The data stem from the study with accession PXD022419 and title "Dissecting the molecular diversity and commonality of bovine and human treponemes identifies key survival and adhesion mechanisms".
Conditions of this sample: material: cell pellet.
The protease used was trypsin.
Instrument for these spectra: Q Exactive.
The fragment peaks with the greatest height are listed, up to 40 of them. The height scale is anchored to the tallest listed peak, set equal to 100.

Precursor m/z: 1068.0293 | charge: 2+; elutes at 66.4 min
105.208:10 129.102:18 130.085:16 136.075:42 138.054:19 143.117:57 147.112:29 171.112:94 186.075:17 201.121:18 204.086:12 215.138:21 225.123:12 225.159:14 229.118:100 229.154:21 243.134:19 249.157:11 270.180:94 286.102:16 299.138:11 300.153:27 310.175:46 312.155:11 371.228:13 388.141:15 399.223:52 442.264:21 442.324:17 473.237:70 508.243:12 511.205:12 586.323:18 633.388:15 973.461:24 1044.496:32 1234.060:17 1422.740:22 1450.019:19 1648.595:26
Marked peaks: y1 (147.112), y2 (310.175), y3 (473.237), y4 (586.323), y8 (973.461), y9 (1044.496), b2 (171.112), b3 (270.180), b4 (399.223), y1-H2O (129.102), y1-NH3 (130.085), a2 (143.117), a4 (371.228), int. IS (201.121), int. TL (215.138), int. EI-H2O (225.123), int. VE (229.118), int. EI (243.134), int. GEI (300.153), imm(Y) (136.075)
Best match: GIVEISDTLYASNGEIYYK
Confidence in the match: high, 99%
Monoisotopic mass: 2134.0470 Da | Error: -1.4 ppm | Explained intensity: 72%